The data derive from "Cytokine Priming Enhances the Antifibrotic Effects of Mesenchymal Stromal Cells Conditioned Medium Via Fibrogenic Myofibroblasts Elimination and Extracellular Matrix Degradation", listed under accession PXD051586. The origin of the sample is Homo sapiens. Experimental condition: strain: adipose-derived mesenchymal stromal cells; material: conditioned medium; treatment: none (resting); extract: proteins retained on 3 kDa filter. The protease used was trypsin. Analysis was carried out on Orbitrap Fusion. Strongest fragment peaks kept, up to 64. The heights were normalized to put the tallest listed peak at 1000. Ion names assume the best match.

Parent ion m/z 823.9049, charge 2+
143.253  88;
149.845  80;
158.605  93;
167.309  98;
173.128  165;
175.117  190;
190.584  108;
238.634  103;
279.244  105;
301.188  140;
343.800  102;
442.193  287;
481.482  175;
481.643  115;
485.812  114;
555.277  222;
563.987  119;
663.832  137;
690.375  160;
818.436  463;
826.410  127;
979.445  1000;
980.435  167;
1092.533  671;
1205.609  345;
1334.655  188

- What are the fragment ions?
  y1	175.117
y6	690.375
y8	818.436
y9	979.445
y10	1092.533
y11	1205.609
y12	1334.655
b4	442.193
b5	555.277

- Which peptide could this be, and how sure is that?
  SPQELLC(+58.01)GASLISDR
Certainty: near certain, 99%

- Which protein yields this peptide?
  Prothrombin (F2, P00734), residues 385 to 399; it is shared, with other genes numbering 1.